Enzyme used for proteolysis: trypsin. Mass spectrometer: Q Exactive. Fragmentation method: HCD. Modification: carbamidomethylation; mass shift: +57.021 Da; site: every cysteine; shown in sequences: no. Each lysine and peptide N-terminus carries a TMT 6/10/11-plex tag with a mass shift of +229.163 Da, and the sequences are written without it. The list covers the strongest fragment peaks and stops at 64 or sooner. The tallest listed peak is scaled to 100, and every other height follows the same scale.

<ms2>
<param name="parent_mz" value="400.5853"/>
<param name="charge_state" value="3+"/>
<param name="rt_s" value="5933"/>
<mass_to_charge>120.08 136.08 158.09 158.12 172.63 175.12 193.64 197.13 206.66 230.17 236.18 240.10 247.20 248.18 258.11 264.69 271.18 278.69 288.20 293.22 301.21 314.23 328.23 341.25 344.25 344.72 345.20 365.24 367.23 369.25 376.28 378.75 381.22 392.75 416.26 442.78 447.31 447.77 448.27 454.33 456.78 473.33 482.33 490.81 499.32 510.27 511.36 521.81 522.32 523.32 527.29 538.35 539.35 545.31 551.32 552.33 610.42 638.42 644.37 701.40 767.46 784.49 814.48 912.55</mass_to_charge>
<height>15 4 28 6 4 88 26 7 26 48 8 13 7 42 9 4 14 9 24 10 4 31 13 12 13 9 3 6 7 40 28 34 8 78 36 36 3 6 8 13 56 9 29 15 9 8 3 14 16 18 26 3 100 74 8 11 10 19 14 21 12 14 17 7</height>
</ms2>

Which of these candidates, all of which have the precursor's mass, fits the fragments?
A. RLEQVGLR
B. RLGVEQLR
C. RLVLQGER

The peptide is RLGVEQLR (B). Count the b and y ions that match: 7 for A, 14 for B and 4 for C.

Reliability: secure
Marked peaks:
539.35: b3-NH3+
175.12: y1+
392.75: b5++
545.31: y4+
456.78: b6++
230.17: tag ion
416.26: y3+
482.33: b2-NH3+
158.09: y1-NH3+
527.29: y4-H2O+
193.64: b1++
288.20: y2+
701.40: y6+
638.42: b4-NH3+
814.48: y7+
784.49: b5+
271.18: y2-NH3+
644.37: y5+
240.10: internal EQ-H2O
328.23: b4++
767.46: b5-NH3+
258.11: internal EQ
278.69: b3++
448.27: b6-NH3++
912.55: b6+
447.77: b6-H2O++